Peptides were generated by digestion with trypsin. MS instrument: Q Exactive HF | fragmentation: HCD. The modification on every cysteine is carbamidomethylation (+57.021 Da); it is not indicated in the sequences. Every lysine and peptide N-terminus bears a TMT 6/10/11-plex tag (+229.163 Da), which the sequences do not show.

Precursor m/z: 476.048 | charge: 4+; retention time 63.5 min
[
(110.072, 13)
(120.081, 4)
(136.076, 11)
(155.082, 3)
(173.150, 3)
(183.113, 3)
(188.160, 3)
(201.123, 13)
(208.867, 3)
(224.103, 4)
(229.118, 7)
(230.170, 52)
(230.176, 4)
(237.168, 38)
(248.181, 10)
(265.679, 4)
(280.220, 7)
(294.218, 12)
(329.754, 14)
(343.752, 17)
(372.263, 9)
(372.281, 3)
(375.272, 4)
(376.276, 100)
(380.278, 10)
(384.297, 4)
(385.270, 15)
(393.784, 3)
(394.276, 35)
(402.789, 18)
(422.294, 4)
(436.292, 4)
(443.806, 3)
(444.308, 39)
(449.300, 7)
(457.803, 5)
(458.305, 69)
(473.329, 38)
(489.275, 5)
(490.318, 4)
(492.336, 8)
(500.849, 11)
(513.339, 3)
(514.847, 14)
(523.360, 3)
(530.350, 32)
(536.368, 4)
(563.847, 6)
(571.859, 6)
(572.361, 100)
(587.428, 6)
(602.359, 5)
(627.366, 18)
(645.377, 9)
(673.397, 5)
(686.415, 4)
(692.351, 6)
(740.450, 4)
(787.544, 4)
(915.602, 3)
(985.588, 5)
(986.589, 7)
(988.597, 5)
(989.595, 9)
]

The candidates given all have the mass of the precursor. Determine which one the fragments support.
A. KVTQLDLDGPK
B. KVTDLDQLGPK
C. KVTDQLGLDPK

KVTQLDLDGPK, choice A. Matches among the b and y ions: 16 for A, 11 for B and 9 for C.

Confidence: 99%
Peak annotations:
int. GP 155.082
int. VT-H2O 183.113
int. VT 201.123
int. LD 229.118
intact tag 230.170
y2(2+) 237.168
y3(2+) 265.679
b1(2+) 294.218
b2(2+) 343.752
y1 376.276
b3-H2O(2+) 385.270
b3(2+) 394.276
b4-H2O(2+) 449.300
b4(2+) 458.305
y2 473.329
b5(2+) 514.847
y3 530.350
b6-NH3(2+) 563.847
b6(2+) 572.361
b1 587.428
y4-H2O 627.366
y4 645.377
b8(2+) 686.415
y5-H2O 740.450
b3 787.544
b4 915.602